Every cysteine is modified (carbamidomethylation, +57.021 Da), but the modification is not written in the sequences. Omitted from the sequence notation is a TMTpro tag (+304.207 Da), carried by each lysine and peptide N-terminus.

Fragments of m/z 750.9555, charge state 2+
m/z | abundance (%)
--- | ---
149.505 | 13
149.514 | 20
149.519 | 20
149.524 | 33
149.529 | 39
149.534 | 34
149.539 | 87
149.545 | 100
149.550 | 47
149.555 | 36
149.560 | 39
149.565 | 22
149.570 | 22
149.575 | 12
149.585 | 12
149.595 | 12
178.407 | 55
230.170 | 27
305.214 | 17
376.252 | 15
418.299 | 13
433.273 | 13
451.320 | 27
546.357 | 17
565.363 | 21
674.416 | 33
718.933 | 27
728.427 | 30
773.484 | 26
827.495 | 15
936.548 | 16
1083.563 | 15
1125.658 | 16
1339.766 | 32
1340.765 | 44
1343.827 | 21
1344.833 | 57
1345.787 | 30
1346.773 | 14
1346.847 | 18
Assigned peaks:
  305.214 tag ion
  376.252 b1
  433.273 b2
  451.320 y1
  546.357 b3
  565.363 y2
  674.416 b4
  728.427 y3
  773.484 b5
  827.495 y4
  936.548 b6
  1125.658 y7
Candidate: AGLQVYNK [0.99]
Mods: only the fixed ones; Calculated mass: 1499.8957 Da; Precursor mass error: +0.5 ppm; Share of listed intensity explained: 22%; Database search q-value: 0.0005; Source protein: CD59 glycoprotein (CD59, P13987); Taxon: Homo sapiens; Order not fixed by the main ion series: none

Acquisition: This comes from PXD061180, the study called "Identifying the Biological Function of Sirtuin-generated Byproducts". Organism of origin: Homo sapiens. Proteins were proteolysed with trypsin. Mass spectrometer Orbitrap Fusion Lumos, fragmentation HCD.